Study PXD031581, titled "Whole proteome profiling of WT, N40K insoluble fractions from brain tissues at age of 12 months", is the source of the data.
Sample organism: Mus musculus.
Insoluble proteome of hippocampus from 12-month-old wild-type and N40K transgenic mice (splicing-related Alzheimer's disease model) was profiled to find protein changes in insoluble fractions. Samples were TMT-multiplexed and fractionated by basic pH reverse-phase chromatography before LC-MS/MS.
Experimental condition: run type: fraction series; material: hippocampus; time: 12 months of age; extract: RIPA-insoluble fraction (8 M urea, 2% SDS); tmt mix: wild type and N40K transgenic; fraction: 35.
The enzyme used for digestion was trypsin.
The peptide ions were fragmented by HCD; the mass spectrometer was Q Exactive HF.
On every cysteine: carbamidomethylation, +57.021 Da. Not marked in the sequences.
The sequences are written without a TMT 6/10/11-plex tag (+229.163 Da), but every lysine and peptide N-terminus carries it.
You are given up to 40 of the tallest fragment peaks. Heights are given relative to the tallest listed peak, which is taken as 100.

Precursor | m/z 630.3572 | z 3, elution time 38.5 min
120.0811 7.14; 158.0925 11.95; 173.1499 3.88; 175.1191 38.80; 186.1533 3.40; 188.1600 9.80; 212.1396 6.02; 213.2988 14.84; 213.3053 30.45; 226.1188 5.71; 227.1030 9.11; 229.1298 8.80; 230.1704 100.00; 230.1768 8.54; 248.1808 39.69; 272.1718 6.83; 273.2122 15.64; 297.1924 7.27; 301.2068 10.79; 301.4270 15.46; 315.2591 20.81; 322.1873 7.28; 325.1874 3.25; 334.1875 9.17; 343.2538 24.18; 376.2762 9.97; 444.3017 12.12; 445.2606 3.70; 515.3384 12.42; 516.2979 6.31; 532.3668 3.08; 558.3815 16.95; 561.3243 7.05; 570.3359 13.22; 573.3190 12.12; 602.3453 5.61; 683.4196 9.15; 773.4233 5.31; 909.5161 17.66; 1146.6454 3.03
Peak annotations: 158.0925: y1-NH3; 175.1191: y1; 226.1188: int. PAG; 229.1298: y2-NH3; 230.1704: intact tag; 273.2122: a1; 301.2068: b1; 325.1874: int. PAGV; 445.2606: b3; 516.2979: b4; 570.3359: y6; 573.3190: b5; 683.4196: y7; 909.5161: y9
Best hit: ASGAGGPPRPELPAGVAR
Confidence in the match: 90%
Error: +0.8 ppm | Share of listed intensity explained: 46% | Protein: Protein bassoon (Bsn, O88737) | Position in protein: 2294-2311 | Protein's organism: Mus musculus | Residues whose order the peaks leave open: S2-G3, G6-R9, P10-E11, P13-A17